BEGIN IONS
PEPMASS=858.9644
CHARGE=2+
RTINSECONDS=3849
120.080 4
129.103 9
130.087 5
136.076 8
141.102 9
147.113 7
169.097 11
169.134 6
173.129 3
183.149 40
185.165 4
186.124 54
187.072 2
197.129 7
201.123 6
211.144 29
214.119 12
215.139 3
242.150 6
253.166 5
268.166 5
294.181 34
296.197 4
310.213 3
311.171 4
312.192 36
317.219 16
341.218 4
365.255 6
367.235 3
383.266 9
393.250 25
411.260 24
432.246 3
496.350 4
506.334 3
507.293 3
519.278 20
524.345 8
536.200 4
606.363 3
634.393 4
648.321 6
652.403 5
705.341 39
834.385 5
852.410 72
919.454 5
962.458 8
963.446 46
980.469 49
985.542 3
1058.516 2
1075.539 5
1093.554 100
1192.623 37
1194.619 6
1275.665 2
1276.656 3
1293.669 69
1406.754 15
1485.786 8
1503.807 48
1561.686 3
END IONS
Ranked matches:
#1 NVPLTVIQFGESDGLK [99%]
Modifications: none
Mass error: +2.8 ppm
Protein match: Trypsin (FUT82_10710, A0A0B7GW20)
Protein positions: 170-185
Precursor neutral mass: 1715.914 Da
Residues whose order the peaks leave open: N1-V2, G14-L15
Fragment matches:
imm. F	120.080
y1-H2O	129.103
y1-NH3	130.087
y1	147.113
int VP-CO	169.134
int TV-CO	173.129
int PL-CO	183.149
a2	186.124
int GE	187.072
int VP	197.129
int TV	201.123
int PL	211.144
b2	214.119
int LT	215.139
int IQ	242.150
int PLT-H2O	294.181
int VPL	310.213
b3	311.171
int PLT	312.192
y3	317.219
int VIQ	341.218
int VPLT	411.260
y4	432.246
b5-H2O	507.293
y5	519.278
int PLTVI	524.345
b6-H2O	606.363
y6	648.321
int PLTVIQ	652.403
y7	705.341
y8	852.410
y9-H2O	962.458
y9-NH3	963.446
y9	980.469
y10-H2O	1075.539
y10	1093.554
y11	1192.623
y12-H2O	1275.665
y12	1293.669
y13	1406.754
y14-H2O	1485.786
y14	1503.807

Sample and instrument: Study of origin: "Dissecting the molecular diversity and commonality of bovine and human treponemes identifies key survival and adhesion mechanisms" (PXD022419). Proteins were cut into peptides with trypsin. Mass spectrometer: Q Exactive.